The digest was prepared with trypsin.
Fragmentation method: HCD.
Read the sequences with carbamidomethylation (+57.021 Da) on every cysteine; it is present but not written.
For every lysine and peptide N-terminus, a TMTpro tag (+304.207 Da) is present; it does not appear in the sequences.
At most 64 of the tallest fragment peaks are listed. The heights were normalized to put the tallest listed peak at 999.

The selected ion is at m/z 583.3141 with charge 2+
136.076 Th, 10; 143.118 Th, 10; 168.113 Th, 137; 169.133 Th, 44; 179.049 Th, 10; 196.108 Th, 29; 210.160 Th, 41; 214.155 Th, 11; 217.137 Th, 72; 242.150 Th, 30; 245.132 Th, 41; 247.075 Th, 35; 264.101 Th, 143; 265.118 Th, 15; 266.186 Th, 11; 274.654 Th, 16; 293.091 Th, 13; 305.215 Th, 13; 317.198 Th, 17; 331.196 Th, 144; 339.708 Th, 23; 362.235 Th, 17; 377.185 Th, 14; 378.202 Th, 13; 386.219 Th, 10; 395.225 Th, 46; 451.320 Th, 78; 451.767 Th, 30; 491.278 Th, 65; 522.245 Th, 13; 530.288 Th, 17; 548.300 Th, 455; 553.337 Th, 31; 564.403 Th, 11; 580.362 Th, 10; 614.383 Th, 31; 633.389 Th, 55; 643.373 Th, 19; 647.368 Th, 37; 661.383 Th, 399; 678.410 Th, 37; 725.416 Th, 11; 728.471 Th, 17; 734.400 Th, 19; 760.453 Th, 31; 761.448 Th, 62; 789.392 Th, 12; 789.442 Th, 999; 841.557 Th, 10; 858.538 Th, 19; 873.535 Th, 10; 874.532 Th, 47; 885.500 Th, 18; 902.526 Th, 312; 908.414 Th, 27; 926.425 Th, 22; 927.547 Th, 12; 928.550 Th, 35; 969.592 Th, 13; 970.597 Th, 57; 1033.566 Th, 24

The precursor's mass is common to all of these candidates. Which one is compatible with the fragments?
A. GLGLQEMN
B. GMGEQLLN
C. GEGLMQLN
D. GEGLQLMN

D.

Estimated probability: 0.99
Ions assigned:
mz,ion
789.442,b5
548.300,b3
661.383,b4
902.526,b6
264.101,y2
217.137,internal-LM-CO
491.278,b2
761.448,a5
633.389,a4
874.532,a6
245.132,internal-LM
247.075,y2-NH3
242.150,internal-LQ
1033.566,b7
643.373,b4-H2O
885.500,b6-NH3
362.235,b1
530.288,b3-H2O
377.185,y3
305.215,intact tag
214.155,internal-LQ-CO